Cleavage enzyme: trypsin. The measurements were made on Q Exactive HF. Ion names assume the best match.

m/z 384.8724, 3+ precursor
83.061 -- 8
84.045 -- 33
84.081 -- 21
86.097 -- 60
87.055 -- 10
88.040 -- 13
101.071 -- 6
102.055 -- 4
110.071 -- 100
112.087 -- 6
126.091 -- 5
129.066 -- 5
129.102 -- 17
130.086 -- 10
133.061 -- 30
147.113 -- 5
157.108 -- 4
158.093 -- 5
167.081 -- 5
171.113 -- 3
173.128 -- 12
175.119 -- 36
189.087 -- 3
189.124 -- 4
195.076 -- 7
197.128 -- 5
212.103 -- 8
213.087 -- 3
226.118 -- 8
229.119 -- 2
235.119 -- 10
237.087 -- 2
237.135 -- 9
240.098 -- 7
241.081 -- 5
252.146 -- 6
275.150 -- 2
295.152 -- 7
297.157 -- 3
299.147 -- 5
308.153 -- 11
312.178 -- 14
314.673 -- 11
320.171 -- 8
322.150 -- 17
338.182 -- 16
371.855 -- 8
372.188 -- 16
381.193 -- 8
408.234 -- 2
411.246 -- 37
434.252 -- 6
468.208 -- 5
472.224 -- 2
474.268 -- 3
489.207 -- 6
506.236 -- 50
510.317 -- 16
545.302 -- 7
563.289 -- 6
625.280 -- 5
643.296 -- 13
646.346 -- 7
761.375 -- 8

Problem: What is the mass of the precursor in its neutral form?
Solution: Evaluating 3 × (m/z − 1.00728) gives 1151.595 Da.

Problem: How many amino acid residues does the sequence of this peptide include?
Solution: It has 9 residues.

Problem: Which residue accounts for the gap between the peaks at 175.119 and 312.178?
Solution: The spacing of 137.059 matches histidine (H), whose residue mass is 137.059.

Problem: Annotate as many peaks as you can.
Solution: 175.12: y1, 312.18: y2, 411.25: y3, 510.32: y4, 320.17: b2, 506.24: b4, 643.30: b5, 322.15: b5^2+, 157.11: y1-H2O, 158.09: y1-NH3, 295.15: y2-NH3, 489.21: b4-NH3, 625.28: b5-H2O, 237.14: internal HV, 88.04: immonium D, 110.07: immonium H, 112.09: immonium R-NH3

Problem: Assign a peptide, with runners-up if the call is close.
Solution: {"RYADHVVHR": "99%"}

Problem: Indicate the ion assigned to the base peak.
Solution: The peak at m/z 110.071 belongs to immonium H, i.e. the immonium ion of histidine.

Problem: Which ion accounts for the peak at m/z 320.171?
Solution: Peak m/z 320.171 -> b2: the first 2 residues (RY), charge 1+.

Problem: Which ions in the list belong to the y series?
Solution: y1, y2, y3 and y4.

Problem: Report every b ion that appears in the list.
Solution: b2, b4 and b5.